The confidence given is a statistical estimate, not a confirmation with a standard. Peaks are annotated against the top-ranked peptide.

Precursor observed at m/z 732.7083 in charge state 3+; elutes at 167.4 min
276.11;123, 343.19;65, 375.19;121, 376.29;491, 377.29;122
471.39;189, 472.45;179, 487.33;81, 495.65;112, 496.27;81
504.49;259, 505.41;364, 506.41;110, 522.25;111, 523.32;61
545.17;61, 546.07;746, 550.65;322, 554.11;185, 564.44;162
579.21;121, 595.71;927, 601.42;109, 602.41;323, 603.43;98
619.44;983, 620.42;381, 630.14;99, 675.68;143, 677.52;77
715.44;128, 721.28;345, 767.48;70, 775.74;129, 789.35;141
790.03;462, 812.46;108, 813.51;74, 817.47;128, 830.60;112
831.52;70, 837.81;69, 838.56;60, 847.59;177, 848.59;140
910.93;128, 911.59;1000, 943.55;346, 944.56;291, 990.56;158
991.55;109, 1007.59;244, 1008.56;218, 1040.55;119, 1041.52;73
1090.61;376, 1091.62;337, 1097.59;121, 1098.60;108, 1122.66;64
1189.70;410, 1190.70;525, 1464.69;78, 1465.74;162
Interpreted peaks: b1 343.19; y1 376.29; y1 isotope 377.29; b2 471.39; y2-18 487.33; y6(2+) 504.49; y2 505.41; y2 isotope 506.41; b7(2+) 546.07; y7(2+) 554.11; b8(2+) 595.71; y3-18 601.42; y3-17 602.41; y3-17 isotope 603.43; y3 619.44; y3 isotope 620.42; b9(2+) 675.68; y4-17 715.44; b11(2+) 789.35; b5 812.46; y5-17 830.60; y5-17 isotope 831.52; y5 847.59; b13(2+) 910.93; b6 943.55; y6-17 990.56; y6-17 isotope 991.55; y6 1007.59; b7 1090.61; b8 1189.70; b10 1464.69
Peptide matches:
1) (tmt)-IQPEDMFVC(cam)DINEK(tmt) 0.99
Modified residues: a TMT 6/10/11-plex tag on the N-terminus, carbamidomethylation on C9 and a TMT 6/10/11-plex tag on K14
Formula: C90[13C]8H156N20[15N]2O30S2
Monoisotopic mass: 2195.1008 Da
Mass error: +1.0 ppm
Share of listed intensity explained: 57%
Backbone bonds with an ion: 11 of 13
From protein: Methylthioribulose-1-phosphate dehydratase (APIP, Q96GX9)
Neutral mass: 2195.103 Da

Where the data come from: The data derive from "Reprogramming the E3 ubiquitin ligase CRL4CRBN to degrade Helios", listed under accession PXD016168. Sample from Homo sapiens. Conditions of this sample: run type: fraction series; strain: Jurkat; material: cells; health: T-cell acute lymphoblastic leukemia cell line; time: 4 hours; tmt channels: vehicle (DMSO) x3, ALV1 1 µM, ALV2 1 µM; fraction: 21. The peptides result from digestion with trypsin. Setup: Orbitrap Fusion Lumos, CID. Fragments were measured at unit resolution, so match them within 0.5 m/z.